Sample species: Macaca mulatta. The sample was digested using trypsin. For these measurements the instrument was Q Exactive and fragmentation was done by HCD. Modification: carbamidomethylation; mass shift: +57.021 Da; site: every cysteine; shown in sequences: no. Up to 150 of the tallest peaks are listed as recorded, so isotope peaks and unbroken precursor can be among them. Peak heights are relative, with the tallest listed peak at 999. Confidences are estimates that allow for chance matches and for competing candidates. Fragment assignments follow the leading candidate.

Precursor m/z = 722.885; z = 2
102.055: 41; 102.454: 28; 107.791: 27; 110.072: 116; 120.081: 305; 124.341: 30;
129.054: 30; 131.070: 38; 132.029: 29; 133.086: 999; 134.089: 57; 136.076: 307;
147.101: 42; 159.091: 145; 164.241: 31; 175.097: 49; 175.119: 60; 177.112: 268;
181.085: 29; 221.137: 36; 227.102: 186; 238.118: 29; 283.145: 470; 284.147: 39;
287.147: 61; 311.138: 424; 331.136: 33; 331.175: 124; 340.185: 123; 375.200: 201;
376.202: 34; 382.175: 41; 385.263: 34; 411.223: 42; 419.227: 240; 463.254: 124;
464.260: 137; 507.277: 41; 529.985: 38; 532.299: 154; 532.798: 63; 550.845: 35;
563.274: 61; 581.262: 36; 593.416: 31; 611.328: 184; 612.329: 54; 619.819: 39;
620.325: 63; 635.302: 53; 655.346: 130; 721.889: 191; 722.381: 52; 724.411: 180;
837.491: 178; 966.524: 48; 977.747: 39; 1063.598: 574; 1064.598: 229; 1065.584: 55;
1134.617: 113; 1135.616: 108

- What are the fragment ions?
  * 175.119 = y1
* 464.260 = y4
* 611.328 = y5
* 837.491 = y7
* 1063.598 = y9
* 532.299 = y9²⁺
* 1134.617 = y10
* 311.138 = b2
* 382.175 = b3
* 283.145 = a2
* 227.102 = internal PE
* 340.185 = internal PEL
* 411.223 = internal APEL
* 102.055 = imm. E
* 120.081 = imm. F
* 136.076 = imm. Y
* 284.147 = a2 iso1
* 532.798 = y9²⁺ iso1
* 612.329 = y5 iso1
* 1064.598 = y9 iso1
* 1135.616 = y10 iso1

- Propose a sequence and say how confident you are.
  FYAPELLFFAAR (99%)

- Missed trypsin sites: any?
  Missed sites: 0.

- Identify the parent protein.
  Albumin (ALB, Q28522), residues 165 to 176; it is shared, with other genes numbering 1.

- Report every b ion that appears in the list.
  b2 and b3.